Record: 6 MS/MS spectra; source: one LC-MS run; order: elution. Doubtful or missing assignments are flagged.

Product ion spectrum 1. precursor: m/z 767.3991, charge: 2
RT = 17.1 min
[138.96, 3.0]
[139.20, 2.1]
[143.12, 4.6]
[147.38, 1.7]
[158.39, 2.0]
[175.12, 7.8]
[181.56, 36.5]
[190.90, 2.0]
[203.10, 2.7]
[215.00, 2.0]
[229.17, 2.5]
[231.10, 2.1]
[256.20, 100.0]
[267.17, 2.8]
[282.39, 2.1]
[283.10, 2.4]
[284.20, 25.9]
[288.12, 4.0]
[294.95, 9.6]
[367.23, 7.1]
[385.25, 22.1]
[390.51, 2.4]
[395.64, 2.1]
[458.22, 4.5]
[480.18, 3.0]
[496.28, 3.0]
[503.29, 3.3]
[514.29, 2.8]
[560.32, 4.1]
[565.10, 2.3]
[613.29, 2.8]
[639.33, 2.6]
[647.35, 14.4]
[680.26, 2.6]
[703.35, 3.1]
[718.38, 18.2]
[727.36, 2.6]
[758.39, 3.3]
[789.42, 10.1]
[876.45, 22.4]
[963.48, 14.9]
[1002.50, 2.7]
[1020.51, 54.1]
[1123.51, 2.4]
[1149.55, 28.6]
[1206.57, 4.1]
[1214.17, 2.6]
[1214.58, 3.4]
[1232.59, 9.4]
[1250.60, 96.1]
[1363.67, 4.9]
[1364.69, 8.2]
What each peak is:
175.12: y(1) +R
560.32: y(4) +NTK(ac)
647.35: y(5) +S
718.38: y(6) +A
789.42: y(7) +A
876.45: y(8) +S
963.48: y(9) +S
1020.51: y(10) +G
1149.55: y(11) +E
1250.60: y(12) +T
1363.67: y(13) +I
284.20: b(2) +K(ac)I
385.25: b(3) +T
514.29: b(4) +E
1002.50: y(10)-H2O
1232.59: y(12)-H2O
267.17: b(2)-NH3
367.23: b(3)-H2O
496.28: b(4)-H2O
727.36: b(7)-H2O
143.12: a(1)
256.20: a(2)
758.39: precursor-H2O++
203.10: TE-CO internal
231.10: TE internal
288.12: TEG internal
Peptide: K(ac)ITEGSSAASNTK(ac)R - strong
PTMs: acetylation on K1 and acetylation on K13
Theoretical neutral mass: 1532.7794 Da
Neutral mass: 1532.784 Da

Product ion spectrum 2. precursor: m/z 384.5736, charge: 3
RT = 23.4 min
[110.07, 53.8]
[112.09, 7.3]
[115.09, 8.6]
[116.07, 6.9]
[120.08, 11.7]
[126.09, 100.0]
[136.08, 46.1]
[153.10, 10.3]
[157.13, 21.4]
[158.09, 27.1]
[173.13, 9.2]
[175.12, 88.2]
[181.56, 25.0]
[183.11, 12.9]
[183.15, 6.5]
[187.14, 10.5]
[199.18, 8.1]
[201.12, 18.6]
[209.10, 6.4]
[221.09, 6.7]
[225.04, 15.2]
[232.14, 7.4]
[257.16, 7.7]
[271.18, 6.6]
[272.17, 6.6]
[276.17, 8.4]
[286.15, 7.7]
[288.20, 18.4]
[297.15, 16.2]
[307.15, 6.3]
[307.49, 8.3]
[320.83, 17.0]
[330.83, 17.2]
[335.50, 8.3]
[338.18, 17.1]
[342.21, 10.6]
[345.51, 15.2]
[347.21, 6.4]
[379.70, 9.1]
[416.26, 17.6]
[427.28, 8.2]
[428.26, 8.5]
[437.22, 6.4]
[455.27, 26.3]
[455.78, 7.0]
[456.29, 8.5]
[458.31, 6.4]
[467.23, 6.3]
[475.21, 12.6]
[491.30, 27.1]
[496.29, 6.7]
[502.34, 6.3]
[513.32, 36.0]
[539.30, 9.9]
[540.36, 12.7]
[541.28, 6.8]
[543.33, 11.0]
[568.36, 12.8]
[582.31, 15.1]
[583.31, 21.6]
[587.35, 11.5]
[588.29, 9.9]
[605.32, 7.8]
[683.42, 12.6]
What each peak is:
175.12: y(1) +R
288.20: y(2) +L
458.31: y(3) +K(ac)
683.42: y(5) +PQ
342.21: y(5)++
455.78: y(7)++ +AR
491.30: y(8)++ +A
158.09: y(1)-NH3
271.18: y(2)-NH3
568.36: y(4)-H2O
112.09: immonium R-NH3
126.09: immonium K(ac)-NH3
Peptide: K(ac)AARPQK(ac)LR - strong
PTMs: acetylation on K1 and acetylation on K7
Theoretical neutral mass: 1150.6935 Da
Neutral mass: 1150.699 Da

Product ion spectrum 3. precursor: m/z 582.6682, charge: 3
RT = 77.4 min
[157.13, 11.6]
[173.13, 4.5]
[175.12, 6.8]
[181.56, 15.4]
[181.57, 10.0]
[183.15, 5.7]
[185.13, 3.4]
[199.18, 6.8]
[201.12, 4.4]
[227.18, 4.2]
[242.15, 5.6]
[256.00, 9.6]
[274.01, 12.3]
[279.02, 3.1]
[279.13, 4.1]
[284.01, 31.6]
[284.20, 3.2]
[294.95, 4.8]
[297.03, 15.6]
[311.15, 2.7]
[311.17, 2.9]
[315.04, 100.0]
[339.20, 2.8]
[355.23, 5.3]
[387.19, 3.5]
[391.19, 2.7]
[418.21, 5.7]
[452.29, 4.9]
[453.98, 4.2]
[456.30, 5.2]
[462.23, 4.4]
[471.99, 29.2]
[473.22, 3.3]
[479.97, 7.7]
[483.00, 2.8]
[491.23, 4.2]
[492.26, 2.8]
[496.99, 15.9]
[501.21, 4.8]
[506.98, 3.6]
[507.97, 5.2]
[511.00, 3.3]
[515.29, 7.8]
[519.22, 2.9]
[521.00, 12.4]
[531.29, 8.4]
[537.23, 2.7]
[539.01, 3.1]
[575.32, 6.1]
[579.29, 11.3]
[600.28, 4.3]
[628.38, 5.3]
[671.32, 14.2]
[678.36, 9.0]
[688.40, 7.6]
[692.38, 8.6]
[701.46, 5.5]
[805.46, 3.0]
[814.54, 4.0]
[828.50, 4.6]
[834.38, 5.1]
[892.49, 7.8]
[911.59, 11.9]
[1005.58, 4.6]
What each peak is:
175.12: y(1) +R
492.26: y(3) +K(ac)M(ox)
579.29: y(4) +S
692.38: y(5) +I
805.46: y(6) +L
892.49: y(7) +S
1005.58: y(8) +L
185.13: b(2) +AI
387.19: b(4) +SD
515.29: y(4)-CH4SO
628.38: y(5)-CH4SO
828.50: y(7)-CH4SO
157.13: a(2)
Peptide: AISDLAK(ac)LSLISK(ac)M(ox)R - weak
Neutral mass: 1744.983 Da

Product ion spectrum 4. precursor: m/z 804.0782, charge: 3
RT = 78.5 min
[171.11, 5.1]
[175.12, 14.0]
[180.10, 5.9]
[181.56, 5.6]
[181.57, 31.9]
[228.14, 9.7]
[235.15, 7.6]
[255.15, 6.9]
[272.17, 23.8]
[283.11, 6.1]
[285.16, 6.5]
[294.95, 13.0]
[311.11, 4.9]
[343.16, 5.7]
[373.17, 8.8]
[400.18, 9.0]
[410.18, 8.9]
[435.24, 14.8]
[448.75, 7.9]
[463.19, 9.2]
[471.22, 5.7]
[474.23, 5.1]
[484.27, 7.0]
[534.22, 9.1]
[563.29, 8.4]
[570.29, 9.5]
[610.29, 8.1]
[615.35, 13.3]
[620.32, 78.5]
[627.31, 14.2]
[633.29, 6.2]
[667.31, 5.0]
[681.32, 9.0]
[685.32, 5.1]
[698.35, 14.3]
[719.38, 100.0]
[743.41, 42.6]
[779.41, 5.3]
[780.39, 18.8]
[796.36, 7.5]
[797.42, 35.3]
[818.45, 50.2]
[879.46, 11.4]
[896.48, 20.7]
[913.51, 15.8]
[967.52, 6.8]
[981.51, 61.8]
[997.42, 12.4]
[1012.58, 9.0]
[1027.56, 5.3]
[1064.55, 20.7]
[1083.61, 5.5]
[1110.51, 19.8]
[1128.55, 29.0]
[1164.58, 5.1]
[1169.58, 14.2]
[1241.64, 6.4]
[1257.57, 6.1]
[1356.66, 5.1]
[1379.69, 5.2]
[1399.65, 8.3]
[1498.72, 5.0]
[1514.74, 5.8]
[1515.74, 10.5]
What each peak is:
175.12: y(1) +R
272.17: y(2) +P
435.24: y(3) +Y
563.29: y(4) +Q
620.32: y(5) +G
719.38: y(6) +V
818.45: y(7) +V
981.51: y(8) +Y
1128.55: y(9) +M(ox)
1241.64: y(10) +I
1356.66: y(11) +D
1514.74: y(13) +AS
228.14: b(2) +GK(ac)
343.16: b(3) +D
627.31: b(5) +NK(ac)
698.35: b(6) +A
797.42: b(7) +V
896.48: b(8) +V
448.75: b(8)++
967.52: b(9) +A
484.27: b(9)++
1169.58: b(11) +SD
255.15: y(2)-NH3
1064.55: y(9)-CH4SO
610.29: b(5)-NH3
681.32: b(6)-NH3
779.41: b(7)-H2O
780.39: b(7)-NH3
879.46: b(8)-NH3
171.11: AV internal
283.11: M(ox)Y-CO internal
285.16: NK(ac) internal
311.11: M(ox)Y internal
373.17: VASD internal
400.18: K(ac)DN internal
410.18: M(ox)YV internal
463.19: SDIM(ox) internal
471.22: DNK(ac)A internal
570.29: K(ac)DNK(ac) internal
1515.74: y(13) isotope
Peptide: GK(ac)DNK(ac)AVVASDIM(ox)YVVGQYPR - strong
PTMs: acetylation on K2, acetylation on K5 and oxidation on M13
Theoretical neutral mass: 2409.1998 Da
Neutral mass: 2409.213 Da

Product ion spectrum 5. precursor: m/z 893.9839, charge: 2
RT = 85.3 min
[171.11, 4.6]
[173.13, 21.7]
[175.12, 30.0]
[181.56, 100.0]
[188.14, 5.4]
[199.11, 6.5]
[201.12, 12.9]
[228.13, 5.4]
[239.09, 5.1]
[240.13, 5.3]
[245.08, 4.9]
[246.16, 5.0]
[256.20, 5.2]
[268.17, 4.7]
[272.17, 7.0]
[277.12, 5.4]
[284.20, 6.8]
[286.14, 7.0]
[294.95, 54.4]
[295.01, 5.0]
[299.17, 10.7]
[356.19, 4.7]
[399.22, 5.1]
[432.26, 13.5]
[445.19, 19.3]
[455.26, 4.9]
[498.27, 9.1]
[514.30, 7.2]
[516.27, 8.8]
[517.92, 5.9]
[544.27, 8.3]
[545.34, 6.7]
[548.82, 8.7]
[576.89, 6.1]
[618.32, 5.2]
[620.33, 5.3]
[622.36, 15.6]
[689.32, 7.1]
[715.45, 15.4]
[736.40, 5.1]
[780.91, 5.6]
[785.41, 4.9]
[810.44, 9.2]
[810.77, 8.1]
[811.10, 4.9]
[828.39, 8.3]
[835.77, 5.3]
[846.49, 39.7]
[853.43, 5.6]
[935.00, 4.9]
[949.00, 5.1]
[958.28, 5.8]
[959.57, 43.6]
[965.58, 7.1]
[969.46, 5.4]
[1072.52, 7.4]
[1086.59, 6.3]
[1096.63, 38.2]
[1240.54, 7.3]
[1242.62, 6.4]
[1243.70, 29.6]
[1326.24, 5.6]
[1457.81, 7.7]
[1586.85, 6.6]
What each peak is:
175.12: y(1) +R
432.26: y(3) +SK(ac)
545.34: y(4) +I
715.45: y(5) +K(ac)
846.49: y(6) +M
959.57: y(7) +L
1096.63: y(8) +H
548.82: y(8)++
1243.70: y(9) +F
622.36: y(9)++
1457.81: y(11) +DV
1586.85: y(12) +E
201.12: b(2) +SI
445.19: b(4) +ED
828.39: b(7) +VFH
1072.52: b(9) +LM
1242.62: b(10) +K(ac)
785.41: y(12)-NH3++
173.13: a(2)
245.08: ED internal
256.20: K(ac)I-CO internal
284.20: K(ac)I internal
Peptide: SIEDVFHLMK(ac)ISK(ac)R - strong
PTMs: acetylation on K10 and acetylation on K13
Theoretical neutral mass: 1785.9447 Da
Neutral mass: 1785.953 Da

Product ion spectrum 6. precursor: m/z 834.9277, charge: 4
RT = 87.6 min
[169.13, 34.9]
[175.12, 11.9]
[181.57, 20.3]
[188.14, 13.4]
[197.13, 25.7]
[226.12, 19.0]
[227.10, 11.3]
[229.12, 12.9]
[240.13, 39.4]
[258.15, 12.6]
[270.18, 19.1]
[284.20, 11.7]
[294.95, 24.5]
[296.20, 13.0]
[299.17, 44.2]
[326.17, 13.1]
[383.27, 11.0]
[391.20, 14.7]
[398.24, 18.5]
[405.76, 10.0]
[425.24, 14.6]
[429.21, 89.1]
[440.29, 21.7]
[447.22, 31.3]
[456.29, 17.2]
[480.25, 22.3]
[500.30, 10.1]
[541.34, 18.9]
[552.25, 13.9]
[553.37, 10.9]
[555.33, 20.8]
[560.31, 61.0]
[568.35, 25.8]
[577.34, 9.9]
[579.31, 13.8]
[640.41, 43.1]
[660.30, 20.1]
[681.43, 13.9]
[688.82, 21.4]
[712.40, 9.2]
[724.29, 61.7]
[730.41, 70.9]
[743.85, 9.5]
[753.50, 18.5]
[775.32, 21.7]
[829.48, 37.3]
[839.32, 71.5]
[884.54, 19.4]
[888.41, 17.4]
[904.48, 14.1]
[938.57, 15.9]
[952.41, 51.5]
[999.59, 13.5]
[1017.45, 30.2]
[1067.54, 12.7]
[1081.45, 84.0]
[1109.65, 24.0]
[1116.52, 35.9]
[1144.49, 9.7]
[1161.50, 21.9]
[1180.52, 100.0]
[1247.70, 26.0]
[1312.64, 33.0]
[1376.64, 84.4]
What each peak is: -
Peptide: no confident match
Neutral mass: 3335.682 Da

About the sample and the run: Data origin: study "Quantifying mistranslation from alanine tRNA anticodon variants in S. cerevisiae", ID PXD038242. The biological material was derived from Saccharomyces cerevisiae. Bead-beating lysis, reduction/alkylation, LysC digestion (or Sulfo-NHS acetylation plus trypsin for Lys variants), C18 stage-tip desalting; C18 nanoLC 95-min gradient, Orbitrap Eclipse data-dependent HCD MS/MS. The sample: material: cells; medium: medium lacking leucine and uracil. For digestion, trypsin was used. Fragmentation by HCD; spectra measured on Orbitrap Eclipse.